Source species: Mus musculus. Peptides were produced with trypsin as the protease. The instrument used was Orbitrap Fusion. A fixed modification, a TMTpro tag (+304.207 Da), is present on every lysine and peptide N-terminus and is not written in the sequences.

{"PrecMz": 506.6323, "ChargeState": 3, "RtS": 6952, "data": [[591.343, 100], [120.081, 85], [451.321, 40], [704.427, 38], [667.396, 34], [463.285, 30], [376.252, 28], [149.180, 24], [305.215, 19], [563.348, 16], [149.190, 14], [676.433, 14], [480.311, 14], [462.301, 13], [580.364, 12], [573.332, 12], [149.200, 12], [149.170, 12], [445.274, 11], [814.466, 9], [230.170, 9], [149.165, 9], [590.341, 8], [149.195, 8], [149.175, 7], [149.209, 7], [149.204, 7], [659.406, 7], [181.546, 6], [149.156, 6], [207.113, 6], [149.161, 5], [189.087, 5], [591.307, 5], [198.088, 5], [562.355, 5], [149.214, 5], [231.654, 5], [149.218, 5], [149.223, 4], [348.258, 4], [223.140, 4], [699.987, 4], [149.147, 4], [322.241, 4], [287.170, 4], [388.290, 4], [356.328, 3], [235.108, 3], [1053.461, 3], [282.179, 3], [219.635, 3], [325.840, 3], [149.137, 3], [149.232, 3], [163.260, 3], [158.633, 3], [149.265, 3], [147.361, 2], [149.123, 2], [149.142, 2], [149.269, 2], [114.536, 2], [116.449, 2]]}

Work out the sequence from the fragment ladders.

The precursor ion (m/z 506.6323, charge 3+) has a neutral mass of 1516.875 Da.

With water plus a proton (19.018) as the starting point, the y ladder from the C-terminus reads:
y1 451.321: +432.303 = K(+304.21)
y2 580.364: +129.043 = E
y3 667.396: +87.032 = S
y4 814.466: +147.070 = F
Remainder from the last y ion to MH+: 703.42 = a stretch of undetermined residues

The b ions, taken from the N-terminus, build up from a proton (1.007):
b1 376.252: +375.245 = A with the terminal +304.21
b2 463.285: +87.033 = S
b3 591.343: +128.058 = Q
b4 704.427: +113.084 = L/I

ASQLFSEK is the matched peptide, and its calculated mass is 1516.875 Da. Telling L from I takes more than these masses.

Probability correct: 99%
Peak labels:
451.321,y1
580.364,y2
667.396,y3
814.466,y4
376.252,b1
463.285,b2
591.343,b3
704.427,b4
562.355,y2-H2O
445.274,b2-H2O
573.332,b3-H2O
348.258,a1
563.348,a3
676.433,a4
207.113,internal-FS-CO
235.108,internal-FS
120.081,immonium F
305.215,tag ion